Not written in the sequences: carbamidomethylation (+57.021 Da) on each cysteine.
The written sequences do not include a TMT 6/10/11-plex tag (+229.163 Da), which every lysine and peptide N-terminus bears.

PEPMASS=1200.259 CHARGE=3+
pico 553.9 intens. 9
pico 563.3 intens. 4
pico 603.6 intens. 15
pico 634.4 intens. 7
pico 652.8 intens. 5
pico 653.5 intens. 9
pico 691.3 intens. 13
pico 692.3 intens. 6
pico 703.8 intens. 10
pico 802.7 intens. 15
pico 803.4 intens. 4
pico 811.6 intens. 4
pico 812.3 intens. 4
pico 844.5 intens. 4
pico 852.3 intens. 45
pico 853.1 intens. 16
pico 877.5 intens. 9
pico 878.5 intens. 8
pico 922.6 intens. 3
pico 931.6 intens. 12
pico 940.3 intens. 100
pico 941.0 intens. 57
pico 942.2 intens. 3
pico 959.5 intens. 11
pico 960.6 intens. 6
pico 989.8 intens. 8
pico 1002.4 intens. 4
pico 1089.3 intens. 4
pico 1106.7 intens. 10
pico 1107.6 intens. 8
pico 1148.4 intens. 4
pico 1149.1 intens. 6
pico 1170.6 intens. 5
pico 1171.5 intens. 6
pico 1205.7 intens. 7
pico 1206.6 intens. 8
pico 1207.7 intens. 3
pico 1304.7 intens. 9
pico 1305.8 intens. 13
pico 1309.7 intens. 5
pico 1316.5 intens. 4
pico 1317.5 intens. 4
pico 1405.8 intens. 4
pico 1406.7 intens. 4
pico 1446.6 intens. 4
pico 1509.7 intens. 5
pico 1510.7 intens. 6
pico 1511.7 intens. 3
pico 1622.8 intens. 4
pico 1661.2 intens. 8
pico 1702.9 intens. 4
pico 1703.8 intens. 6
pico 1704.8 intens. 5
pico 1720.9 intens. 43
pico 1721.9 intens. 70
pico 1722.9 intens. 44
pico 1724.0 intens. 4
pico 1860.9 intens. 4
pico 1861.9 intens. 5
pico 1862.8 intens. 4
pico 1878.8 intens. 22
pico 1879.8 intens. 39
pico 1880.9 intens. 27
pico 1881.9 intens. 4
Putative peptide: STESPIDFVVTDTVPGSQSNSDTQSVQSTISR - 90%
Modifications: only the fixed ones | Share of listed intensity explained: 39% | Backbone bonds with an ion: 12 of 31 | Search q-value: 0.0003 | Source protein: E3 ubiquitin-protein ligase pellino homolog 1 (PELI1, Q96FA3) | Protein positions: 105-136 | Protein's organism: Homo sapiens | Measured neutral mass: 3597.755 Da
Fragment ions: 940.3 (y18 2+); 1720.9 (b14); 1878.8 (y18); 603.6 (b9 2+); 691.3 (y6); 959.5 (b7); 1106.7 (y10); 1304.7 (b10); 877.5 (y8); 553.9 (y10 2+ or b8 2+); 1107.6 (y10 iso1); 634.4 (b4); 1205.7 (b9); 960.6 (b7 iso1); 692.3 (y6 iso1); 1509.7 (y14); 1861.9 (y18-NH3); 1405.8 (b11); 1406.7 (b11 iso1); 844.5 (b6); 1862.8 (y18-NH3 iso1); 1702.9 (b14-H2O); 1860.9 (y18-H2O); 563.3 (y5)

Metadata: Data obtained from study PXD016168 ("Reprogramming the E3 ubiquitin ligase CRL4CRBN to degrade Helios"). The sample is from Homo sapiens. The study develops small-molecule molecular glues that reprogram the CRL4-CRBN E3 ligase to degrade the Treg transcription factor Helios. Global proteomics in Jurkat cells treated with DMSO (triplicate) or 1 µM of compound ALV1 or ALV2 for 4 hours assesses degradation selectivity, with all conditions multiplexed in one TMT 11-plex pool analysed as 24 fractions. Experimental condition: run type: fraction series; strain: Jurkat; material: cells; health: T-cell acute lymphoblastic leukemia cell line; time: 4 hours; tmt channels: vehicle (DMSO) x3, ALV1 1 µM, ALV2 1 µM; fraction: 7. enzyme=trypsin. Fragmentation by CID; spectra measured on Orbitrap Fusion Lumos. Low-resolution MS/MS; allow 0.5 m/z on fragment masses.